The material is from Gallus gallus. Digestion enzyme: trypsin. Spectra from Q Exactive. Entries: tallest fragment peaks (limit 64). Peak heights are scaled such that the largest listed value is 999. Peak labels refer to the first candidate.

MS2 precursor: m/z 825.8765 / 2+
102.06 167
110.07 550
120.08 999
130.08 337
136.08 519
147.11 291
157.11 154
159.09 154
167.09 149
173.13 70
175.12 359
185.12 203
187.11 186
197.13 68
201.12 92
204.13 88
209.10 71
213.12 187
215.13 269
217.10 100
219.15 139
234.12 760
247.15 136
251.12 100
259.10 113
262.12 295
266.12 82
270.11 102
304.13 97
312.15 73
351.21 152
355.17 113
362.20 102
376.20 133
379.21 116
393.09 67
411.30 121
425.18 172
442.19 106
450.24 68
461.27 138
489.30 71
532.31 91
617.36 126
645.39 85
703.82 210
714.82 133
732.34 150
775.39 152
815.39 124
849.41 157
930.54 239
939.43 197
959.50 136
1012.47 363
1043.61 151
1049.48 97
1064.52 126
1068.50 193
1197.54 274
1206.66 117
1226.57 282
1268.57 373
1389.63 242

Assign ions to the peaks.
y1 +K (147.11), y4 +NSI (461.27), y7 +DSW (849.41), y8 +Y (1012.47), y10 +DV (1226.57), y11 +Y (1389.63), b2 +NF (262.12), b3 +Y (425.18), a2 (234.12), Imm-F (120.08), Imm-Y (136.08), Imm-W (159.09)

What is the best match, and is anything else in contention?
NFYDVYDSWNSIK (0.99)

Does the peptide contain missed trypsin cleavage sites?
Count: 0.

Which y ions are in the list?
y1, y4, y7, y8, y10 and y11.

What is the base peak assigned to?
The peak at m/z 120.08 is the ion Imm-F, which here means the immonium ion of phenylalanine.

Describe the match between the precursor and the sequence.
Compared with the calculated m/z (825.8754), the error amounts to +1.4 ppm.